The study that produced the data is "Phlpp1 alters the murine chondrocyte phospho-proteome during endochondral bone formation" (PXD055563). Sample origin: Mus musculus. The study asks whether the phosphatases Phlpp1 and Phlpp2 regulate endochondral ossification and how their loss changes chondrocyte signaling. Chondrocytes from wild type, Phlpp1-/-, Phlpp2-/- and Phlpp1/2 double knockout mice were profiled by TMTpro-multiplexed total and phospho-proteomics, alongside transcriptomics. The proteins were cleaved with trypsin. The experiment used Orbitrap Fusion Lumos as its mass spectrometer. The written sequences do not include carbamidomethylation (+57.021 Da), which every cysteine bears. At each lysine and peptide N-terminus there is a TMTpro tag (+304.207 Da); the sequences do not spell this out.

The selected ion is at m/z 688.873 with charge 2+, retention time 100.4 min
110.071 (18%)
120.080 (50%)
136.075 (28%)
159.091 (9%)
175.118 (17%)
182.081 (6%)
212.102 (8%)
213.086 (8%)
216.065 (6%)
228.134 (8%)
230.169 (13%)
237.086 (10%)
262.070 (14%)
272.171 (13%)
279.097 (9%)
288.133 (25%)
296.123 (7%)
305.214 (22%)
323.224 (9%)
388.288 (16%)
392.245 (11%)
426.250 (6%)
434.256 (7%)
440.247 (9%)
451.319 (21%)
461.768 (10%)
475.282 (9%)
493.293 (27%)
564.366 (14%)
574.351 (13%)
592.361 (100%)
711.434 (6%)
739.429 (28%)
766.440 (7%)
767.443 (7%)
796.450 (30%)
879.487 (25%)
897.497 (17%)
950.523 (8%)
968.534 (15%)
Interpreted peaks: y1 = 182.081 | y2 = 296.123 | b1 = 392.245 | b2 = 493.293 | b3 = 592.361 | b4 = 739.429 | b5 = 796.450 | b6 = 897.497 | b7 = 968.534 | y2-NH3 = 279.097 | b2-H2O = 475.282 | b3-H2O = 574.351 | b6-H2O = 879.487 | b7-H2O = 950.523 | a3 = 564.366 | a4 = 711.434 | int. LN = 228.134 | imm F = 120.080 | imm Y = 136.075 | intact tag = 305.214
Proposed peptides: {"STVFGTALNY": 0.99}
Calculated mass: 1375.7308 Da; Cleavages seen: 9 of 9; Protein: Lanosterol synthase (Lss, Q8BLN5); Taxon: Mus musculus; Precursor neutral mass: 1375.731 Da; Specificity: one end was not made by the enzyme